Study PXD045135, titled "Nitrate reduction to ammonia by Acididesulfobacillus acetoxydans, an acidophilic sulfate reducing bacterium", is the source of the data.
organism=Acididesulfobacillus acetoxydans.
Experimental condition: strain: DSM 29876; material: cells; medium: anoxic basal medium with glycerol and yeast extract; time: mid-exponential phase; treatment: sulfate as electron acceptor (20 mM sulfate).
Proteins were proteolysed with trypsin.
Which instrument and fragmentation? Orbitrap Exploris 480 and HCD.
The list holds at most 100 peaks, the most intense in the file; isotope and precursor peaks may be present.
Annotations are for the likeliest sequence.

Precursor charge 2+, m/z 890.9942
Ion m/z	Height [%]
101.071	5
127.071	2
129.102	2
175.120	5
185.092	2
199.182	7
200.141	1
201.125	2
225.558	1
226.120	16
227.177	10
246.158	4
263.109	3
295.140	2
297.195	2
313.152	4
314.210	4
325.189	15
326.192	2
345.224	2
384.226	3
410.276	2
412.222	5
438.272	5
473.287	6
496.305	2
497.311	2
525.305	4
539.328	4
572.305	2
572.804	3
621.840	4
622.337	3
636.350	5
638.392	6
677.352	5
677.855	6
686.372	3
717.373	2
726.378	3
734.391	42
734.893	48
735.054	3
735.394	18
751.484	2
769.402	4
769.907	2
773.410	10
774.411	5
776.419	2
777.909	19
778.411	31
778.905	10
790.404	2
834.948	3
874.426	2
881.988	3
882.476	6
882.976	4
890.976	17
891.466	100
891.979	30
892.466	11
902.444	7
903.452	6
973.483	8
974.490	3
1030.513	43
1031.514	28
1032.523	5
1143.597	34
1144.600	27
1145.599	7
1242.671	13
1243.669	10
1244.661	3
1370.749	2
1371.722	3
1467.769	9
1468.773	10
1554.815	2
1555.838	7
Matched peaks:
  734.893 y13++ iso1
  1030.513 y9
  734.391 y13++
  1143.597 y10
  778.411 y14++ iso1
  1031.514 y9 iso1
  1144.600 y10 iso1
  777.909 y14++
  735.394 y13++ iso2
  226.120 int. PQ
  325.189 int. PQV
  1242.671 y11
  773.410 y6
  227.177 b2
  1468.773 y13 iso1
  1243.669 y11 iso1
  1467.769 y13
  973.483 y8
  902.444 y7
  199.182 a2
  1145.599 y10 iso2
  903.452 y7 iso1
  473.287 y4
  638.392 b6
  677.855 y12-NH3++ iso1
  882.476 precursor-NH3++
  636.350 y5
  175.120 y1
  1032.523 y9 iso2
  412.222 int. SPQV
  438.272 int. PQVL
  774.411 y6 iso1
  677.352 y12-NH3++
  101.071 Imm-Q
  621.840 y11++
  314.210 b3
  882.976 precursor-NH3++ iso1
  246.158 y2
  769.402 y14-NH3++
  313.152 int. SPQ
  539.328 b5
  622.337 y11++ iso1
  974.490 y8 iso1
  1244.661 y11 iso2
  881.988 precursor-H2O++
  572.804 y10++ iso1
  572.305 y10++
  769.907 y14-NH3++ iso1
  1554.815 y14
  295.140 int. SPQ-H2O
  345.224 y3
  751.484 b7
  201.125 int. LS
  326.192 int. PQV iso1
  185.092 int. SP
Putative peptide: ILSPQVLGAEHYQVAR
Estimated confidence: 99%
Runners-up: n/a
Modifications: none; Elemental formula: C80H129N23O23; Theoretical neutral mass: 1779.9632 Da; Error: +6.0 ppm; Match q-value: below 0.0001; Source protein: ATP synthase subunit beta (atpD, A0A8S0XAE2); Protein's organism: Acididesulfobacillus acetoxydans; Measured neutral mass: 1779.974 Da; Residues whose order the peaks leave open: P4-Q5